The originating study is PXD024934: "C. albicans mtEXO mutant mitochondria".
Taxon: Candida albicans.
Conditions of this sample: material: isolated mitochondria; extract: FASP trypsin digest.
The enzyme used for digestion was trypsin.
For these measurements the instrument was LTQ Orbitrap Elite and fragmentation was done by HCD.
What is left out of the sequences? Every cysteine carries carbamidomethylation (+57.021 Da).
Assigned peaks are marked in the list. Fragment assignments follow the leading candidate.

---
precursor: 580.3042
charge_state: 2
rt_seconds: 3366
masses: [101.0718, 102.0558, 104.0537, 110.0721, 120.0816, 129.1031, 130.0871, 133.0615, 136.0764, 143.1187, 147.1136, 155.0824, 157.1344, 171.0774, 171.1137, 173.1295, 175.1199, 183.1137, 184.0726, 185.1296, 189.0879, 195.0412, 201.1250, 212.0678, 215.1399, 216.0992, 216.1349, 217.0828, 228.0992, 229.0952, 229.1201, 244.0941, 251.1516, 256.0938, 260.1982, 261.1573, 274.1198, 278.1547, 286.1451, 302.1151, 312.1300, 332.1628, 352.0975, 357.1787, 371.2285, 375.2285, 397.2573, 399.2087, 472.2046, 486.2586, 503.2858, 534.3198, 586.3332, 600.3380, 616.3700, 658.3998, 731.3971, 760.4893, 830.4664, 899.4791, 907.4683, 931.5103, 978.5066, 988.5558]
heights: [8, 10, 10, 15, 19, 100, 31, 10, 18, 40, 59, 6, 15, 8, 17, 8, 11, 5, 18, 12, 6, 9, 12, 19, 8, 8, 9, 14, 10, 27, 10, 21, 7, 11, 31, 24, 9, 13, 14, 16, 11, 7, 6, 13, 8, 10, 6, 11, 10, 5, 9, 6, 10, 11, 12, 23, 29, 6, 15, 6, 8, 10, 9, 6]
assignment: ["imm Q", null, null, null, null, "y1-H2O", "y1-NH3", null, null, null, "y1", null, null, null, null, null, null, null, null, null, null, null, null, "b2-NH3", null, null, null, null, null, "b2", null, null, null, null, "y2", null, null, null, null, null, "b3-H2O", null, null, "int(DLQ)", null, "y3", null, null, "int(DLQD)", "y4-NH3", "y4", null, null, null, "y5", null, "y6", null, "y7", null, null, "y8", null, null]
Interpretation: NNTVDLQDIK (prob. 99%)
Elemental formula: C48H82N14O19
Monoisotopic mass: 1158.5881 Da
Precursor mass error: +5.0 ppm
Explained intensity: 42%
Bonds covered: 8 of 9
Protein: RuvB-like helicase 2 (RVB2, Q5AGZ9)
Location: 419-428
Organism: Candida albicans
Neutral mass: 1158.594 Da
Order not shown by the fragments: none